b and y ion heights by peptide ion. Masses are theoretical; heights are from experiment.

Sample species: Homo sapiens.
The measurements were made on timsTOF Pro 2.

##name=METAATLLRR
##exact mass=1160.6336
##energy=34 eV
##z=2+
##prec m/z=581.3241
261.090 ... 100 "b2" | 658.436 ... 99 "y5" | 433.175 ... 74 "b4" | 800.510 ... 74 "y7" | 605.260 ... 69 "b6" | 901.558 ... 67 "y8" | 444.304 ... 57 "y3" | 987.529 ... 36 "b9" |
831.428 ... 34 "b8" | 362.138 ... 33 "b3" | 729.473 ... 31 "y6" | 504.212 ... 16 "b5"
$$$$

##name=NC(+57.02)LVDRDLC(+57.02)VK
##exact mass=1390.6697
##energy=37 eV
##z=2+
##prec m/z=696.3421
388.165 ... 100 "b3" | 406.212 ... 63 "y3" | 1146.503 ... 39 "b9" | 1245.571 ... 39 "b10" | 790.424 ... 33 "y6" | 1004.519 ... 22 "y8" | 873.388 ... 19 "b7" | 905.451 ... 17 "y7" |
246.181 ... 17 "y2" | 758.361 ... 17 "b6" | 1117.603 ... 17 "y9" | 275.081 ... 8 "b2" | 487.233 ... 7 "b4" | 519.296 ... 7 "y4" | 634.323 ... 7 "y5" | 986.472 ... 7 "b8"
$$$$

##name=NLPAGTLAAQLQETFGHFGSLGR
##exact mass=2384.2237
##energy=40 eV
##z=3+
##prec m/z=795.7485
977.495 ... 100 "y9" | 977.495 ... 93 "b19++" | 1078.543 ... 74 "y10" | 415.717 ... 63 "y8++" | 1408.743 ... 52 "b14" | 554.293 ... 41 "b6" | 1079.556 ... 41 "y21++" | 667.377 ... 20 "b7" |
937.510 ... 20 "b10"
$$$$

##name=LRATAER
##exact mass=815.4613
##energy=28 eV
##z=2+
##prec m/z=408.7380
476.246 ... 100 "y4" | 270.192 ... 97 "b2" | 442.277 ... 95 "b4" | 513.314 ... 92 "b5" | 304.162 ... 59 "y2" | 547.283 ... 59 "y5" | 642.357 ... 19 "b6"
$$$$